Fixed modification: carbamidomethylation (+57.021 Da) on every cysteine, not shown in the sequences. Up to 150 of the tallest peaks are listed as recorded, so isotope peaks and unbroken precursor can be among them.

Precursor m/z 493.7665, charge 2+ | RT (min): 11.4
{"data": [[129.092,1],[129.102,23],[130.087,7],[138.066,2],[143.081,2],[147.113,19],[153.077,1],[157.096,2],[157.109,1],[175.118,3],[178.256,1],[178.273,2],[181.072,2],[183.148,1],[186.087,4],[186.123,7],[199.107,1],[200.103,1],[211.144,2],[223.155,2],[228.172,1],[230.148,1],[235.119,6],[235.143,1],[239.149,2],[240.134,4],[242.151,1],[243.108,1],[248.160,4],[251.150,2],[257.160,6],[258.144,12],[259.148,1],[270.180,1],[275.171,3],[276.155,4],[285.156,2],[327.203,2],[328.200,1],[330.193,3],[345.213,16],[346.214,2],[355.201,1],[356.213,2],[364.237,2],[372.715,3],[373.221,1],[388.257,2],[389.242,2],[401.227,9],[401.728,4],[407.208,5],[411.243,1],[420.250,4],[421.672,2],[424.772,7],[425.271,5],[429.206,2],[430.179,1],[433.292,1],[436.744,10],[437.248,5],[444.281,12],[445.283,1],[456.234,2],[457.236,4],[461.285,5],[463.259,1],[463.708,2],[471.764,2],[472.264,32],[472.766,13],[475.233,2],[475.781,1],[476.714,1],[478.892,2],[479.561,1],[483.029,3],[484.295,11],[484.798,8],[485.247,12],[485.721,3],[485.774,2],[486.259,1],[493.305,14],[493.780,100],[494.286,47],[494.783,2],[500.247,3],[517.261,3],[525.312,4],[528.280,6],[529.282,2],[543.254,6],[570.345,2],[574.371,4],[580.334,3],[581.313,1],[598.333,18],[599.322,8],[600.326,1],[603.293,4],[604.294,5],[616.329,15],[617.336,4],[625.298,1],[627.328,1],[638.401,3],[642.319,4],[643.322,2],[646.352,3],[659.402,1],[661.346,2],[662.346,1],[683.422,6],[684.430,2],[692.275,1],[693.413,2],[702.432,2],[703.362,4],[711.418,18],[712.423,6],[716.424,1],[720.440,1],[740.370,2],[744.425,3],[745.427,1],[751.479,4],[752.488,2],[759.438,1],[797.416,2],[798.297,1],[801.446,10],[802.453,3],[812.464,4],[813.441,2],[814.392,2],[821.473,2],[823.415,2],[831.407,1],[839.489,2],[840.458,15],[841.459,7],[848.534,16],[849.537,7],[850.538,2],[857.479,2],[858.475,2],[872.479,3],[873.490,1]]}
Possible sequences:
- [Carbamyl]-AAGKGDVPTK: 0.85
Modifications: carbamylation on the N-terminus
Precursor mass error: -0.8 ppm
Intensity explained: 24%
Neutral mass: 985.518 Da
Identified fragments:
y1-18	129.102
y1	147.113
y3	345.213
y6	616.329
y4	444.281
y8	801.446
y9^2	436.744
y8^2	401.227
y1-17	130.087
internal AGK	257.160
b6	543.254
y9^2 iso1	437.248
b7	642.319
b2	186.087
y8^2 iso1	401.728
y6 iso1	617.336
y2	248.160
y7	744.425
y9	872.479
y8 iso1	802.453
y7^2	372.715
b7 iso1	643.322
y3 iso1	346.214
y3-18	327.203
b7-17	625.298
y4 iso1	445.283
y2-18	230.148
b3	243.108
y9 iso1	873.490
y7 iso1	745.427
y7^2 iso1	373.221

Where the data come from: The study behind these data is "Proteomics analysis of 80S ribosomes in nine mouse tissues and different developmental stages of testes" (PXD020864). The sample comes from Mus musculus. Experimental condition: material: testis; time: 4 weeks postnatal; extract: 80S ribosome (monosome) proteins. Protein digestion was performed with trypsin. Acquisition: HCD on Orbitrap Fusion Lumos.